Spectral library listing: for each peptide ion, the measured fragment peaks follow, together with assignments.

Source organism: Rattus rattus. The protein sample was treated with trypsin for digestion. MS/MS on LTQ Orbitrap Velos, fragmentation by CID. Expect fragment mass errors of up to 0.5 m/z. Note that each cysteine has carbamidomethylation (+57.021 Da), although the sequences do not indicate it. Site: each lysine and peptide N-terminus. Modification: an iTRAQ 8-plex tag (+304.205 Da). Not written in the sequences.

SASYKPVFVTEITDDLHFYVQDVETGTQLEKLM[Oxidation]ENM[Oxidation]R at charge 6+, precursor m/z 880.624
573.19 19
574.09 17
671.58 15 b7^2
693.98 23 y8^2
694.95 10
712.28 9 y5
745.10 17 b8^2
750.59 12 y9^2
794.74 10 b9^2
825.45 9 y6
838.46 8
887.56 13
893.71 21 y12^2
909.35 13
910.20 12
912.23 10
935.38 30
941.45 19
942.24 69
944.28 38 y13^2
945.00 11
974.80 69 b20^3
975.62 18
991.04 12
999.81 28
1000.72 15
1008.72 77 y14^2
1009.52 20
1010.22 10
1012.45 9
1017.71 32
1055.91 100 b22^3
1056.73 25
1088.88 16
1106.88 12
1115.76 10 y16^2
1116.69 9
1117.33 13
1132.16 23
1155.19 10
Confidence: 99%

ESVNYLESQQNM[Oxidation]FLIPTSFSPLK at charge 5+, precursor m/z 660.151
331.43 14 y3^2
434.30 11 b1
449.39 16 b5^2
450.38 8
451.34 42 y1
452.34 6 y1 M+1
502.16 11
503.19 8
505.76 7
520.24 17
521.35 12
547.34 17 y2-17
564.50 9 y2
570.44 6 b7^2
581.81 15
591.00 100 y8^2
591.90 20
620.29 11 b3
630.82 7
632.40 6
633.35 7
668.92 11
706.71 45
730.63 6 y4-18
734.45 18 b4
735.57 10 b4 M+1
741.82 6
748.61 13 y4
763.37 7
777.68 6 y11^2
872.63 19 b12^2
897.50 17 b5
946.24 12 b13^2
994.36 10
1002.79 20 b14^2
1003.66 11
1010.65 6 b6
1059.30 28 b15^2
1060.04 12
1139.60 9 b7
Confidence: 99%